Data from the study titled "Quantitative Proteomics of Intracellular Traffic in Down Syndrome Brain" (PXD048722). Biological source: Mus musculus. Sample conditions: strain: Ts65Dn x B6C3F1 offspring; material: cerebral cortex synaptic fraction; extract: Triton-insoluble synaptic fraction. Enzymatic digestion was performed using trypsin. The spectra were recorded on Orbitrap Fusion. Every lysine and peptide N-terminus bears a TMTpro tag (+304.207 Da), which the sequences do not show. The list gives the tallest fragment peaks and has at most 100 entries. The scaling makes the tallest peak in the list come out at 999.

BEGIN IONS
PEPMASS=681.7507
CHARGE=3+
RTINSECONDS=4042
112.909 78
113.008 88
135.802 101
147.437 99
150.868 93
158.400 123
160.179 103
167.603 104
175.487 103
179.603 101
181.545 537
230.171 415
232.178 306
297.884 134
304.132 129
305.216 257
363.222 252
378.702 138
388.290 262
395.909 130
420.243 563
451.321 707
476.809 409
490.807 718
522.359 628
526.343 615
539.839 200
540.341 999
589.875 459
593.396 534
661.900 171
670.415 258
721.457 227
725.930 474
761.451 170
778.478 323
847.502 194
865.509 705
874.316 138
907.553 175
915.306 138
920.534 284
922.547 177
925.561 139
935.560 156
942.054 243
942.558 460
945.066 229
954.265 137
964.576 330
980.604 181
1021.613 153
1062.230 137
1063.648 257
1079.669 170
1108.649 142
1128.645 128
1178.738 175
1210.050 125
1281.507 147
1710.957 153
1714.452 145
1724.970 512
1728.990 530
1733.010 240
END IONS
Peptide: DKQVVSGQAAK (0.99)
Formula: C71[13C]21H158N18[15N]6O26
Calculated mass: 2042.2306 Da
Precursor error: -0.1 ppm
Intensity explained: 47%
Backbone bonds with an ion: 9 of 10
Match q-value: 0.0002
Residues the ladder does not order: K2-Q3
What each peak is: 540.341 (b4²⁺) | 490.807 (b3²⁺) | 451.321 (y1) | 865.509 (y6) | 522.359 (y2) | 420.243 (b1) | 593.396 (y3) | 725.930 (b8²⁺) | 589.875 (b5²⁺) | 964.576 (y7) | 778.478 (y5) | 1063.648 (y8) | 305.216 (cleaved tag) | 721.457 (y4) | 847.502 (y6-H2O) | 980.604 (b3) | 1178.738 (b5) | 661.900 (b7²⁺) | 761.451 (b9²⁺) | 1079.669 (b4)